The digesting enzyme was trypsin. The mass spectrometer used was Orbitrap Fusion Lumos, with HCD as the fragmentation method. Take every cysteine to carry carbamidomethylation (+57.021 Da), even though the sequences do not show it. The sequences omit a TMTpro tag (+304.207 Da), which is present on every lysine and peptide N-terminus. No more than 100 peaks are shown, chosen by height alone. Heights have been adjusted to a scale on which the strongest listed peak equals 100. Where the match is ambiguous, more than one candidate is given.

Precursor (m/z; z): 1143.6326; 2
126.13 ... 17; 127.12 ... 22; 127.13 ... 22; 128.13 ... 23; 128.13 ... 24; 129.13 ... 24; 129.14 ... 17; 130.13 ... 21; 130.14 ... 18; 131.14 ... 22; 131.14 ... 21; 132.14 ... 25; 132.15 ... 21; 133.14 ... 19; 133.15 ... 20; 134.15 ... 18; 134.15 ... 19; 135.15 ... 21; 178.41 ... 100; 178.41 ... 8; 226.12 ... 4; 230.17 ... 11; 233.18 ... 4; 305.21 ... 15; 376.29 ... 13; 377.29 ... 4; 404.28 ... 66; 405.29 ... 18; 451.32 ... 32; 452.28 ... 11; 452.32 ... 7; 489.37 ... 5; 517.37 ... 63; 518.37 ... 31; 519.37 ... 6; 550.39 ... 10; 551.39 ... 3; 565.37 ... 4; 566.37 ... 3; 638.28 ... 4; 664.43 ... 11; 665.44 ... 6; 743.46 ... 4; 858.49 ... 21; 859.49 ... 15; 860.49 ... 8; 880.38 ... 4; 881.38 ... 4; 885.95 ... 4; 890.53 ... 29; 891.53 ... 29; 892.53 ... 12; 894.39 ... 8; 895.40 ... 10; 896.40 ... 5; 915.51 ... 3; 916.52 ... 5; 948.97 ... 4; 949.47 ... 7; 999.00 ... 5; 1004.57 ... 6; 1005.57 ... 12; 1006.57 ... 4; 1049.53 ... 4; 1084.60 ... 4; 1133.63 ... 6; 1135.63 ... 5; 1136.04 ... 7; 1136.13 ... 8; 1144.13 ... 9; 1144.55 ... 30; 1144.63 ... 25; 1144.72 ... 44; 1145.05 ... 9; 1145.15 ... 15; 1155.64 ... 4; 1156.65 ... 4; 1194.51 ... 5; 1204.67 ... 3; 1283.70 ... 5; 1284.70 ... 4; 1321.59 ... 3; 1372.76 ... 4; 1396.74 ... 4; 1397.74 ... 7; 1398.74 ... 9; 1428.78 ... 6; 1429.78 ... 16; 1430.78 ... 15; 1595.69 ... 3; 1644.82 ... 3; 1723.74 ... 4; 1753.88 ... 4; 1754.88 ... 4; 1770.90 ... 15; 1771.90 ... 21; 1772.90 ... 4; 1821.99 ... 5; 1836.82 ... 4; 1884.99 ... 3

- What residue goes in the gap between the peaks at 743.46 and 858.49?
  The gap is 115.03, which matches aspartate (D), residue mass 115.03.

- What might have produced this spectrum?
  VIPEDGPAAQNPENVK, 0.99

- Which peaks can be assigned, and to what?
  tag reporter = 126.13 | tag reporter = 127.12 | tag reporter = 127.13 | tag reporter = 128.13 | tag reporter = 128.13 | tag reporter = 129.13 | tag reporter = 129.14 | tag reporter = 130.13 | tag reporter = 130.14 | tag reporter = 131.14 | tag reporter = 131.14 | tag reporter = 132.14 | tag reporter = 132.15 | tag reporter = 133.14 | tag reporter = 133.15 | tag reporter = 134.15 | tag reporter = 134.15 | tag reporter = 135.15 | internal GPA = 226.12 | cleaved tag = 305.21 | a1 = 376.29 | a1 M+1 = 377.29 | b1 = 404.28 | b1 M+1 = 405.29 | y1 = 451.32 | y1 M+1 = 452.32 | a2 = 489.37 | b2 = 517.37 | b2 M+1 = 518.37 | b2 M+2 = 519.37 | y2 = 550.39 | y2 M+1 = 551.39 | y3 = 664.43 | y3 M+1 = 665.44 | b4 = 743.46 | b5 = 858.49 | b5 M+1 = 859.49 | b5 M+2 = 860.49 | y5 = 890.53 | y5 M+1 = 891.53 | y5 M+2 = 892.53 | b6 = 915.51 | y6 = 1004.57 | b11 = 1396.74 | y11 = 1428.78

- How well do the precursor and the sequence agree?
  The error is -0.3 ppm relative to the theoretical m/z of 1143.6329.

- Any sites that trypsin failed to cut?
  The peptide contains none.

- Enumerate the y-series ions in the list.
  y1, y2, y3, y5, y6 and y11.